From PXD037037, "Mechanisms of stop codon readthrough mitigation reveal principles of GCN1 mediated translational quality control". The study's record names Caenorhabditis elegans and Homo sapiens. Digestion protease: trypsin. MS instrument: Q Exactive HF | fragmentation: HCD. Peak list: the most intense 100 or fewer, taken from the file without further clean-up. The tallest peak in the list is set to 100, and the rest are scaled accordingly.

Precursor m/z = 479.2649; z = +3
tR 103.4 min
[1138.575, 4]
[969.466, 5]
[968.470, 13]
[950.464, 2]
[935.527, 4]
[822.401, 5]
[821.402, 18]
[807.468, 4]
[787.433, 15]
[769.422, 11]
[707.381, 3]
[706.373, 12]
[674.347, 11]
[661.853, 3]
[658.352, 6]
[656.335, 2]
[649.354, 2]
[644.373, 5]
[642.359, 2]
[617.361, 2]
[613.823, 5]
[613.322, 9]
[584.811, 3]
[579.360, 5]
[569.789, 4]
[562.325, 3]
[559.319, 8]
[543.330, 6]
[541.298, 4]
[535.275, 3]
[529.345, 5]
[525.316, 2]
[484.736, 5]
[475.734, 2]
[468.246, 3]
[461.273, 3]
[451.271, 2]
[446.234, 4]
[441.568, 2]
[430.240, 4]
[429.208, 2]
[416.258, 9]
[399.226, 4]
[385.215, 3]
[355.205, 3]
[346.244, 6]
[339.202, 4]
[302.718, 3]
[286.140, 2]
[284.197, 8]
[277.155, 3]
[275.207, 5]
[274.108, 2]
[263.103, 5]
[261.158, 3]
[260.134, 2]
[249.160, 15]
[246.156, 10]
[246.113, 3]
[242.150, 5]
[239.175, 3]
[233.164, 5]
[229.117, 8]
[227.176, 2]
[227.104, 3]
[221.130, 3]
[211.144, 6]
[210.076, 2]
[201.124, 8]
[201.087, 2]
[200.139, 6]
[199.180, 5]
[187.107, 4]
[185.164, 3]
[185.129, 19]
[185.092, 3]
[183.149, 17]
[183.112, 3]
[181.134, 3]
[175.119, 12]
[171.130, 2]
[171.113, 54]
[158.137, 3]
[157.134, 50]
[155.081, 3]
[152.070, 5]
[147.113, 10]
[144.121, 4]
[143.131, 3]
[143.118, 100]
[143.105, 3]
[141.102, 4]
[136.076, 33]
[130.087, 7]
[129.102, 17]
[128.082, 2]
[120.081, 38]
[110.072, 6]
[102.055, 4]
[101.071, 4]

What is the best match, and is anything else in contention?
ALIGLFDGSTDAKK, probability 99%

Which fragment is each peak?
120.081,F immonium
129.102,y1-18
130.087,y1-17
147.113,y1
157.134,a2
158.137,a2+i
185.129,b2
275.207,y2
284.197,int(LIG)
346.244,y3
461.273,y4
475.734,y9-18^2
484.736,y9^2
562.325,y5
569.789,y11^2
649.354,y6
706.373,y7
707.381,y7+i
769.422,b8-18
787.433,b8
821.402,y8
822.401,y8+i
950.464,y9-18
968.470,y9
969.466,y9+i
1138.575,y11

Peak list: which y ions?
y1, y2, y3, y4, y5, y6, y7, y8, y9 and y11.

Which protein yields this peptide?
Trifunctional enzyme subunit alpha, mitochondrial (ech-1.2, Q9GYT0, Caenorhabditis elegans), residues 356 to 369.

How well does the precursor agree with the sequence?
The mass error is +0.7 ppm, as the calculated m/z is 479.2646.